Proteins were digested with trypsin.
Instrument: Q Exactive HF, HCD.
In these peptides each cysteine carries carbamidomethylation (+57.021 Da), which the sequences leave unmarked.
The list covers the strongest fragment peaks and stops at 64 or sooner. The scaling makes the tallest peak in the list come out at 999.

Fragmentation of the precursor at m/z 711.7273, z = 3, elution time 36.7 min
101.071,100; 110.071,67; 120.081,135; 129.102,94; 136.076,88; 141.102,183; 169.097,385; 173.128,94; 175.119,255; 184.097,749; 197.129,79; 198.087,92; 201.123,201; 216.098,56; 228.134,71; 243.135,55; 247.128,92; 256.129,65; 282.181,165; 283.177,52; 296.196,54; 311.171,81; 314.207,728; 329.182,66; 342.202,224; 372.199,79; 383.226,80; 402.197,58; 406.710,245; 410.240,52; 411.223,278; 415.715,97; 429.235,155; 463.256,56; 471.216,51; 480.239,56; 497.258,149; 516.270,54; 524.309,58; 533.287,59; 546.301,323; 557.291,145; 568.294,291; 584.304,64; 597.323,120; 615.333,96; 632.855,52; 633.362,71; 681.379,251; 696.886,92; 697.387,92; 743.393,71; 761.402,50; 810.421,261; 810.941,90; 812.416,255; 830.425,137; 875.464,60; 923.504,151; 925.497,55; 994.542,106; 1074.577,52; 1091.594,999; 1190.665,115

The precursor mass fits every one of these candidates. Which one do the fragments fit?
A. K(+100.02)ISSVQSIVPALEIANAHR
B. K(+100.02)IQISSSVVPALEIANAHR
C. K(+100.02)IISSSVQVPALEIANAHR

It's A: K(+100.02)ISSVQSIVPALEIANAHR. Matching b and y ions: 18 for A, 11 for B and 11 for C.

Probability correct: 99%
Fragment ions: 101.071 -> immonium Q, 110.071 -> immonium H, 141.102 -> int(PA-CO), 169.097 -> int(PA), 175.119 -> y(1), 197.129 -> int(VP), 198.087 -> int(QS-H2O), 201.123 -> a(1), 216.098 -> int(QS), 228.134 -> int(VQ), 243.135 -> int(LE), 282.181 -> int(PAL), 311.171 -> int(QSI-H2O), 314.207 -> a(2), 329.182 -> int(QSI), 342.202 -> b(2), 372.199 -> b(6)(2+), 402.197 -> int(SSVQ), 406.710 -> b(7)-H2O(2+), 411.223 -> b(3)-H2O, 415.715 -> b(7)(2+), 429.235 -> b(3), 463.256 -> b(8)-H2O(2+), 497.258 -> y(4), 516.270 -> b(4), 524.309 -> int(PALEI), 546.301 -> y(10)(2+), 568.294 -> y(5), 597.323 -> b(5)-H2O, 615.333 -> b(5), 681.379 -> y(6), 743.393 -> b(6), 810.421 -> y(7), 812.416 -> b(7)-H2O, 830.425 -> b(7), 923.504 -> y(8), 925.497 -> b(8)-H2O, 994.542 -> y(9), 1074.577 -> y(10)-NH3, 1091.594 -> y(10), 1190.665 -> y(11)